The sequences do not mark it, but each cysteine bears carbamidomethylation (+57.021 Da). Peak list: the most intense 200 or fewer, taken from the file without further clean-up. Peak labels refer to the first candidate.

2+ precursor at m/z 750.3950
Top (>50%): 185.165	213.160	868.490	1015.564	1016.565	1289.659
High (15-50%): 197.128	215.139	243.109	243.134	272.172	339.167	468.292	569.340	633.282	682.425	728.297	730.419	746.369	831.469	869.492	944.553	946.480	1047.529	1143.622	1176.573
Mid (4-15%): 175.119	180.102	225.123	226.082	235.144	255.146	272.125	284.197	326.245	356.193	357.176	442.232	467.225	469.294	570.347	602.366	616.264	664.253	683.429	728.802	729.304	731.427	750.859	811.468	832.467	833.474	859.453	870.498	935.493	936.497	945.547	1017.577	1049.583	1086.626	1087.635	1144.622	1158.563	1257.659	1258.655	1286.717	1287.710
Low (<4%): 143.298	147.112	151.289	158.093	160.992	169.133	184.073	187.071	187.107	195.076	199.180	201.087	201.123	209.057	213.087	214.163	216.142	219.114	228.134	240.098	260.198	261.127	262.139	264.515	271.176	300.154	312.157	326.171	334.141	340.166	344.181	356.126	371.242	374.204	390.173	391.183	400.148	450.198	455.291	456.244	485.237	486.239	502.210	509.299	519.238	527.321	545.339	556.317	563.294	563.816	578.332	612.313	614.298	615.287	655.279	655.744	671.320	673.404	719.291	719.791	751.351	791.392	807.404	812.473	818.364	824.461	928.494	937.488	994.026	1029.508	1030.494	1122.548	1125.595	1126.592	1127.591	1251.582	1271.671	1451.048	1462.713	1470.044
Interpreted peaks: 868.490 is y8, 1015.564 is y9, 1016.565 is y9 13C, 869.492 is y8 13C, 468.292 is y4, 569.340 is y5, 215.139 is a2, 682.425 is y6, 272.172 is y2, 339.167 is b3-H2O, 243.134 is b2, 1143.622 is y10, 570.347 is y5 13C, 1257.659 is y11, 1258.655 is y11 13C, 467.225 is b4-H2O, 469.294 is y4 13C, 811.468 is y7, 356.193 is int. INQ, 870.498 is y8 13C2, 175.119 is y1, 683.429 is y6 13C, 255.146 is y2-NH3, 225.123 is b2-H2O, 1144.622 is y10 13C, 357.176 is b3, 1126.592 is y10-NH3, 818.364 is b7, 1127.591 is y10-NH3 13C, 615.287 is b5-NH3, 671.320 is b6-H2O, 485.237 is b4, 614.298 is b5-H2O, 326.171 is int. EIT-H2O, 1125.595 is y10-H2O, 334.141 is int. FGE, 812.473 is y7 13C, 344.181 is int. EIT, 371.242 is y3, 300.154 is int. GEI, 216.142 is a2 13C, 158.093 is y1-NH3
Shortlist:
  EINQFGEITPVPR [99%]
Modifications: none
Monoisotopic mass: 1498.7780 Da
Share of listed intensity explained: 43%
Cleavages seen: 11 of 12
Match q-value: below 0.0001

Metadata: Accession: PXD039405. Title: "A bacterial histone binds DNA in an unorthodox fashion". Experimental condition: organism: Bdellovibrio bacteriovorus; material: cells; extract: whole cell extract; method: Q Exactive, HCD, 120 min gradient. Enzymatic digestion was performed using trypsin. Peptides were fragmented with HCD.